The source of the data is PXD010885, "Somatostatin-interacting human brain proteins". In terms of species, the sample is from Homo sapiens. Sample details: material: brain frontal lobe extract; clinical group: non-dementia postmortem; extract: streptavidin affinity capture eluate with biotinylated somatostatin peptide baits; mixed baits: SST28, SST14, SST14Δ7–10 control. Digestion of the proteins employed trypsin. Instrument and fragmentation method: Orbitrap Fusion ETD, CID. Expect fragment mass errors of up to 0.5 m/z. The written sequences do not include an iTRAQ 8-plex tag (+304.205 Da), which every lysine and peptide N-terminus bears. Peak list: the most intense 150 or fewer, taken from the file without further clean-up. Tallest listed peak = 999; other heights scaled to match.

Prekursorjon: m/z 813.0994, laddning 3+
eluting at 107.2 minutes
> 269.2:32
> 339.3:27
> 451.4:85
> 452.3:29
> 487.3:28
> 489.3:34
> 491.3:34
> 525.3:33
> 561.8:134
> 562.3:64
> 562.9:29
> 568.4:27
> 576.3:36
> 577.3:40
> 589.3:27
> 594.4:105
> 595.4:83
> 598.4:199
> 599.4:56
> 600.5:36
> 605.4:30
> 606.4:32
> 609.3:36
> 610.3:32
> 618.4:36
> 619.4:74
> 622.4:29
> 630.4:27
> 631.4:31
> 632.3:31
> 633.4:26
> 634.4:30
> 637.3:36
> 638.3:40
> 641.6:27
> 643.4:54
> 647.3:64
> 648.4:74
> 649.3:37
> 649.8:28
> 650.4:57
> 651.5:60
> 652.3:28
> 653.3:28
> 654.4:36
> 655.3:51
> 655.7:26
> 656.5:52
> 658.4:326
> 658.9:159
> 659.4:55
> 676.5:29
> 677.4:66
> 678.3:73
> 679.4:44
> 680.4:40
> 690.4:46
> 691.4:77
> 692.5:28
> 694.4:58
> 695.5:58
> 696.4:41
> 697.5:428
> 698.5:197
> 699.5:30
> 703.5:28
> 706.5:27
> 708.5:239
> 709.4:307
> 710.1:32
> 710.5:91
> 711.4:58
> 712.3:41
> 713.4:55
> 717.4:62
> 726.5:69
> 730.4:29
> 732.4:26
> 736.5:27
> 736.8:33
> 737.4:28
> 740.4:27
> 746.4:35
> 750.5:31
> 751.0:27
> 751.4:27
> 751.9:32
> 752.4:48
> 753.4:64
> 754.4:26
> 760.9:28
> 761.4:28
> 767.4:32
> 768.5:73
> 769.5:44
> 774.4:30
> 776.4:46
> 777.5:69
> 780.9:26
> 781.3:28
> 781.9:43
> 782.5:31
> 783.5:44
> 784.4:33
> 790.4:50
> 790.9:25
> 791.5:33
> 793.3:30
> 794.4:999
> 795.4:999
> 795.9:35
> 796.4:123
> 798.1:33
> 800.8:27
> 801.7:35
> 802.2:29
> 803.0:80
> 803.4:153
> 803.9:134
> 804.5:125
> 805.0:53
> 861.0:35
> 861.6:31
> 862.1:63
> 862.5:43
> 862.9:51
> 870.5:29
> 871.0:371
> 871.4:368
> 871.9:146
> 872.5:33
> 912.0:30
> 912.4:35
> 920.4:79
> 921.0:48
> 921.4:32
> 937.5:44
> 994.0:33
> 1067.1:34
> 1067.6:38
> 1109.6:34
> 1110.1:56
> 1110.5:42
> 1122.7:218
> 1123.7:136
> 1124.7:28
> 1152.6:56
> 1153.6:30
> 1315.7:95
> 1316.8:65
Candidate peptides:
1. GANAVGYTNYPDNVVFK - 90%
Modifications: only the fixed ones | Calculated mass: 2436.2899 Da | Error: -5.5 ppm | Intensity explained: 23% | From protein: Pyruvate carboxylase, mitochondrial (PC, P11498) | Position in protein: 645-661 | Protein's organism: Homo sapiens | Precursor neutral mass: 2436.276 Da
Ion assignments: 451.4 = y1 | 452.3 = y1 isotope | 561.8 = y7^2+ | 598.4 = y2 | 599.4 = y2 isotope | 618.4 = b4 | 658.4 = b10^2+ | 697.5 = y3 | 698.5 = y3 isotope | 717.4 = b5 | 774.4 = b6 | 871.0 = b14^2+ | 1122.7 = y7 | 1123.7 = y7 isotope | 1152.6 = b9 | 1153.6 = b9 isotope | 1315.7 = b10 | 1316.8 = b10 isotope